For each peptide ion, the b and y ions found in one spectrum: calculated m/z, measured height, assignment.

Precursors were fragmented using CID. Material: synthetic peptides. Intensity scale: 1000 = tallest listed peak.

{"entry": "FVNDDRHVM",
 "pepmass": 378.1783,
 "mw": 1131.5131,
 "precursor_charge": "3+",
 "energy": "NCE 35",
 "peaks": {"443.70": [1000, "y7++"], "329.16": [656, "y5++"], "493.23": [365, "y8++"], "247.14": [145, "b2"], "476.21": [135, "b4"], "442.70": [90, "b7++"], "492.24": [85, "b8++"], "271.65": [53, "y4++"], "361.19": [38, "b3"], "150.06": [38, "y1"], "249.13": [35, "y2"], "657.31": [23, "y5"], "591.24": [15, "b5"], "386.19": [13, "y3"], "386.67": [13, "y6++"], "542.29": [5, "y4"], "884.40": [5, "b7"], "747.34": [2, "b6"], "886.38": [1, "y7"]}}

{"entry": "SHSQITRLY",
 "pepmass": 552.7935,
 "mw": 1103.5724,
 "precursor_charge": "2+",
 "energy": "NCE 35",
 "peaks": {"880.49": [1000, "y7"], "462.26": [803, "b8++"], "225.10": [632, "b2"], "793.46": [485, "y6"], "405.71": [394, "b7++"], "509.28": [184, "y8++"], "665.40": [171, "y5"], "440.19": [96, "b4"], "312.13": [95, "b3"], "451.27": [81, "y3"], "810.42": [81, "b7"], "295.17": [69, "y2"], "397.23": [66, "y6++"], "923.51": [38, "b8"], "654.32": [38, "b6"], "182.08": [33, "y1"], "277.14": [30, "b5++"], "440.75": [15, "y7++"], "553.27": [7, "b5"], "333.20": [5, "y5++"], "220.60": [1, "b4++"]}}

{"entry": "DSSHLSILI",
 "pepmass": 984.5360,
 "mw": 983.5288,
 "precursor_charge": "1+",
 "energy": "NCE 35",
 "peaks": {"853.44": [1000, "b8"], "740.36": [504, "b7"], "540.24": [187, "b5"], "627.27": [165, "b6"], "869.51": [69, "y8"], "427.16": [50, "b4"], "695.45": [37, "y6"], "782.48": [27, "y7"], "558.39": [7, "y5"], "358.27": [3, "y3"], "290.10": [2, "b3"], "445.30": [2, "y4"]}}

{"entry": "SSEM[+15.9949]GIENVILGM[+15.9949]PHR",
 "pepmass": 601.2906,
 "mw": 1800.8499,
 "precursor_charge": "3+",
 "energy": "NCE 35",
 "peaks": {"676.36": [1000, "y12++"], "749.88": [913, "y13++"], "750.30": [913, "b7"], "814.38": [637, "b15++"], "814.40": [637, "y14++"], "613.29": [606, "y5"], "591.31": [581, "y10++"], "726.37": [506, "y6"], "409.23": [224, "y3"], "963.41": [215, "b9"], "839.46": [197, "y7"], "363.69": [161, "y6++"], "526.79": [129, "y9++"], "647.85": [114, "y11++"], "420.23": [108, "y7++"], "556.27": [99, "y4"], "451.15": [99, "b4"], "508.17": [86, "b5"], "864.34": [86, "b8"], "1076.49": [84, "b10"], "621.25": [65, "b6"], "307.15": [61, "y5++"], "304.11": [37, "b3"], "175.07": [31, "b2"], "175.12": [31, "y1"], "278.64": [21, "y4++"], "205.12": [18, "y3++"], "1189.58": [17, "b11"], "857.92": [17, "y15++"], "938.52": [12, "y8"], "312.18": [9, "y2"], "1052.57": [9, "y9"], "1181.61": [6, "y10"], "1246.60": [5, "b12"], "1393.63": [3, "b13"], "1351.72": [2, "y12"], "1294.69": [1, "y11"], "1498.75": [1, "y13"], "1490.69": [1, "b14"]}}

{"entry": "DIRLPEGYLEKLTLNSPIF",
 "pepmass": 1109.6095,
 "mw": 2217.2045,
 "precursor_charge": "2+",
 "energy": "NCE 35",
 "peaks": {"1052.10": [1000, "y18++"], "1186.61": [227, "b10"], "1427.79": [188, "b12"], "1027.07": [161, "b18++"], "944.48": [154, "b8"], "1314.71": [144, "b11"], "1057.57": [133, "b9"], "724.40": [126, "b6"], "1641.92": [105, "b14"], "1032.61": [103, "y9"], "922.00": [85, "b16++"], "904.51": [79, "y8"], "1755.96": [71, "b15"], "995.55": [67, "y17++"], "1494.82": [64, "y13"], "1528.84": [53, "b13"], "376.22": [51, "y3"], "498.30": [49, "b4"], "791.43": [47, "y7"], "970.53": [46, "b17++"], "1843.00": [45, "b16"], "1720.92": [43, "y15"], "878.49": [42, "b15++"], "463.26": [42, "y4"], "1161.65": [39, "y10"], "781.42": [35, "b7"], "385.22": [34, "b3"], "1274.74": [31, "y11"], "812.44": [25, "y14++"], "690.38": [21, "y6"], "714.40": [20, "b12++"], "821.46": [20, "b14++"], "860.96": [17, "y15++"], "1834.00": [16, "y16"], "577.30": [15, "y5"], "581.33": [15, "y10++"], "1623.86": [13, "y14"], "719.40": [12, "y12++"], "917.50": [10, "y16++"], "747.91": [8, "y13++"], "764.92": [7, "b13++"], "1437.80": [7, "y12"], "595.36": [7, "b5"], "529.29": [6, "b9++"], "593.81": [3, "b10++"], "1990.10": [2, "y17"]}}

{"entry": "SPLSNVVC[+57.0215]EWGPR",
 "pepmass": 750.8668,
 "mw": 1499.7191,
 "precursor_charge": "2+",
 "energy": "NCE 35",
 "peaks": {"903.41": [1000, "y7"], "804.35": [604, "y6"], "598.32": [267, "b6"], "1203.56": [265, "y10"], "1116.53": [226, "y9"], "1002.48": [224, "y8"], "515.27": [217, "y4"], "329.19": [209, "y3"], "644.32": [163, "y5"], "697.39": [138, "b7"], "1172.54": [116, "b10"], "707.35": [109, "y12++"], "986.46": [83, "b9"], "298.18": [66, "b3"], "499.25": [60, "b5"], "1229.56": [53, "b11"], "272.17": [52, "y2"], "385.21": [49, "b4"], "1316.64": [47, "y11"], "658.82": [37, "y11++"], "857.42": [32, "b8"], "602.28": [13, "y10++"], "452.21": [10, "y7++"], "558.77": [8, "y9++"], "1326.61": [7, "b12"], "402.68": [4, "y6++"], "1413.69": [1, "y12"]}}

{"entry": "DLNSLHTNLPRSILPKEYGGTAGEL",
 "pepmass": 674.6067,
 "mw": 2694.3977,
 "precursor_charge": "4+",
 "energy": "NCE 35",
 "peaks": {"855.44": [1000, "b24+++"], "793.42": [606, "b22+++"], "787.94": [381, "b14++"], "631.34": [143, "b11++"], "543.28": [103, "b5"], "823.10": [92, "y23+++"], "600.68": [72, "b16+++"], "601.00": [72, "y17+++"], "525.63": [65, "b14+++"], "769.74": [63, "b21+++"], "617.82": [63, "y12++"], "731.39": [61, "b13++"], "643.69": [58, "b17+++"], "561.28": [48, "y11++"], "639.01": [48, "y18+++"], "604.29": [45, "y7"], "736.06": [43, "b20+++"], "781.38": [33, "b7"], "767.36": [33, "y8"], "844.45": [25, "y16++"], "795.93": [22, "y15++"], "547.27": [21, "y6"], "487.93": [20, "b13+++"], "1103.58": [19, "b20++"], "318.17": [19, "y3"], "718.38": [18, "y20+++"], "229.12": [18, "b2"], "389.20": [18, "y4"], "563.31": [17, "y16+++"], "553.29": [16, "b10++"], "895.43": [16, "b8"], "430.19": [15, "b4"], "261.14": [14, "y2"], "530.95": [13, "y15+++"], "1008.51": [12, "b9"], "1008.54": [12, "y19++"], "900.51": [12, "b16++"], "343.16": [11, "b3"], "490.25": [10, "y5"], "836.46": [9, "b15++"], "1105.56": [9, "b10"], "450.24": [8, "b12+++"], "680.34": [8, "b6"], "448.22": [7, "b8++"], "421.23": [7, "b11+++"], "965.03": [7, "b17++"], "391.20": [7, "b7++"], "1121.55": [6, "y11"], "340.67": [4, "b6++"], "1046.56": [4, "b18++"], "1133.61": [4, "y21++"], "1234.15": [2, "y23++"], "1024.49": [1, "y10"], "1261.66": [1, "b11"], "1461.78": [1, "b13"], "1189.63": [1, "b22++"], "1574.86": [1, "b14"]}}

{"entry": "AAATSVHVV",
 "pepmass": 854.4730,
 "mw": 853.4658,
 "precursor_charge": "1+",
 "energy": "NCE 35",
 "peaks": {"737.39": [1000, "b8"], "638.33": [349, "b7"], "354.21": [122, "y3"], "641.36": [28, "y6"], "712.40": [26, "y7"], "540.31": [18, "y5"], "453.28": [17, "y4"], "501.27": [16, "b6"], "783.44": [3, "y8"], "315.17": [3, "b4"], "402.20": [2, "b5"]}}

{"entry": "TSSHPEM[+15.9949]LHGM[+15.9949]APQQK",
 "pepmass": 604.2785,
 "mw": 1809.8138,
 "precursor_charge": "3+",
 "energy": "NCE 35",
 "peaks": {"699.83": [1000, "y12++"], "586.78": [217, "y10++"], "775.38": [161, "y7"], "571.32": [156, "y5"], "768.36": [125, "y13++"], "768.83": [125, "b14++"], "656.28": [119, "b12++"], "413.18": [109, "b4"], "518.73": [80, "b9++"], "811.87": [73, "y14++"], "500.28": [41, "y4"], "899.39": [39, "b8"], "547.24": [35, "b10++"], "456.72": [30, "y8++"], "651.30": [30, "y11++"], "620.76": [28, "b11++"], "510.23": [26, "b5"], "704.80": [22, "b13++"], "718.36": [17, "y6"], "786.31": [16, "b7"], "639.27": [13, "b6"], "255.62": [10, "b5++"], "1036.45": [10, "b9"], "1311.55": [9, "b12"], "912.44": [9, "y8"], "189.09": [7, "b2"], "275.17": [6, "y2"], "450.20": [6, "b8++"], "388.19": [5, "y7++"], "1172.56": [4, "y10"], "403.23": [3, "y3"], "286.16": [2, "y5++"], "1301.60": [1, "y11"]}}